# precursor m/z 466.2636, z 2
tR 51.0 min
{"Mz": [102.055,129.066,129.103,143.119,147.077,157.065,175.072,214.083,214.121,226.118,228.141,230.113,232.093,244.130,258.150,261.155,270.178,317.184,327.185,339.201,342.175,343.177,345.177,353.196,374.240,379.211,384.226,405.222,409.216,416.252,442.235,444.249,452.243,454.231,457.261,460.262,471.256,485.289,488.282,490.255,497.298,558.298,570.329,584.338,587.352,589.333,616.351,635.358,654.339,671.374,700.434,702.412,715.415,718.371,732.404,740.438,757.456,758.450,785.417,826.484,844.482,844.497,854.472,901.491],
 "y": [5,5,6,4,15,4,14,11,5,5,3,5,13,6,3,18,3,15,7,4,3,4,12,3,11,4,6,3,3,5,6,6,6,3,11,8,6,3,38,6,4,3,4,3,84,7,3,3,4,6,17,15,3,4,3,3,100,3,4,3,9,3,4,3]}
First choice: SSGLVNINK
Posterior probability: 99%
Modifications: none | Elemental formula: C39H70N12O14 | Matched intensity: 73% | Residues whose order the peaks leave open: none
Annotated peaks: 261.155: y2, 374.240: y3, 488.282: y4, 587.352: y5, 700.434: y6, 757.456: y7, 844.482: y8, 175.072: b2, 232.093: b3, 345.177: b4, 444.249: b5, 671.374: b7, 785.417: b8, 129.103: y1-H2O, 244.130: y2-NH3, 471.256: y4-NH3, 570.329: y5-NH3, 740.438: y7-NH3, 826.484: y8-H2O, 214.083: b3-H2O, 654.339: b7-NH3, 147.077: a2, 317.184: a4, 416.252: a5, 457.261: p-H2O++, 342.175: int. NIN, 384.226: int. GLVN

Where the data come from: Conditions of this sample: organism: marine sediment microbial community; material: marine sediment proteome. The peptides come from proteins digested with trypsin. Measured on TripleTOF 5600.